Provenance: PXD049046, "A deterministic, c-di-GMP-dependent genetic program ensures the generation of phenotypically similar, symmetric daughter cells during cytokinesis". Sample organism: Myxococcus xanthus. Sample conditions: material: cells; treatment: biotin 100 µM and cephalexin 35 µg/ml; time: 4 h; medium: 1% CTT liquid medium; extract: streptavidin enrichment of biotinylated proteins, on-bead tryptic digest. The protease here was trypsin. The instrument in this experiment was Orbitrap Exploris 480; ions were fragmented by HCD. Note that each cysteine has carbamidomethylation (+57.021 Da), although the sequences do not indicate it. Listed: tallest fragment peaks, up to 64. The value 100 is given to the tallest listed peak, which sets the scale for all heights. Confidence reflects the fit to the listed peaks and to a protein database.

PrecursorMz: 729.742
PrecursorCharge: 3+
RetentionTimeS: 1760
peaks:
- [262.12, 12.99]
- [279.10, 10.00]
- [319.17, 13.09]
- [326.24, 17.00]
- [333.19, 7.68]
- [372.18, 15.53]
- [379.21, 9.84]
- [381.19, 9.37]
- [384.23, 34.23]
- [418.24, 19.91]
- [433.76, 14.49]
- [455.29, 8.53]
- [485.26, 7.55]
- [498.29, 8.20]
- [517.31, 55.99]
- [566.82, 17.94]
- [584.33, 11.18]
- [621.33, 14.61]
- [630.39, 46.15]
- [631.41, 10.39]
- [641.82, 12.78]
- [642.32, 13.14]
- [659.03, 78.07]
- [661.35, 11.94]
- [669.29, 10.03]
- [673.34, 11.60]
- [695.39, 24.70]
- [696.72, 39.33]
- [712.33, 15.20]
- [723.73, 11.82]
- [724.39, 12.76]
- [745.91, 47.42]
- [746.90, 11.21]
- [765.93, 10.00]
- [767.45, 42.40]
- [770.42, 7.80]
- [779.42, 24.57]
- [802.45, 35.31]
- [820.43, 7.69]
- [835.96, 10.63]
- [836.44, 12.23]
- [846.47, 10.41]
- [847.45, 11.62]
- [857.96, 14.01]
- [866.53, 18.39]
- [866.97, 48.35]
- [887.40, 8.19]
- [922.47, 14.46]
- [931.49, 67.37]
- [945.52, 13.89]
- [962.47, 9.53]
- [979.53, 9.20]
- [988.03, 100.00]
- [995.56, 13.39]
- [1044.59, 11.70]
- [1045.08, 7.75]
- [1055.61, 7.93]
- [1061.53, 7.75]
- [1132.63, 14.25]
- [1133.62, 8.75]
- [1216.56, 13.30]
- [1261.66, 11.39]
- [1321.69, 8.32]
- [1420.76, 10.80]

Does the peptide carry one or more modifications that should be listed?
No, nothing to report.

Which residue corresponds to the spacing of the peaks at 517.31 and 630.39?
Difference 113.08, in line with leucine or isoleucine (L/I) (residue mass 113.08).

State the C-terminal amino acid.
Arginine, R.

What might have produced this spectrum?
* VLLEELTKEHEVHIVVSGR (99%)

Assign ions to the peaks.
y3 (319.17), b3 (326.24), internal LEE (372.18), y7²⁺ (384.23), y4 (418.24), y8²⁺ (433.76), b4 (455.29), internal LLEE (485.26), y9²⁺ (498.29), y5 (517.31), y10²⁺ (566.82), b5 (584.33), y16³⁺ (621.33), y6 (630.39), y17³⁺ (659.03), b11²⁺ (661.35), y12²⁺ (695.39), y18³⁺ (696.72), parent-H2O³⁺ (723.73), y13²⁺ (745.91), y7 (767.45), b13-H2O²⁺ (770.42), b13²⁺ (779.42), y14²⁺ (802.45), b14²⁺ (835.96), y15-H2O²⁺ (857.96), y8 (866.53), y15²⁺ (866.97), y16-H2O²⁺ (922.47), y16²⁺ (931.49), y17-NH3²⁺ (979.53), y17²⁺ (988.03), y9 (995.56), y18²⁺ (1044.59), b9 (1055.61), y10 (1132.63), y11 (1261.66), b11 (1321.69), b12 (1420.76)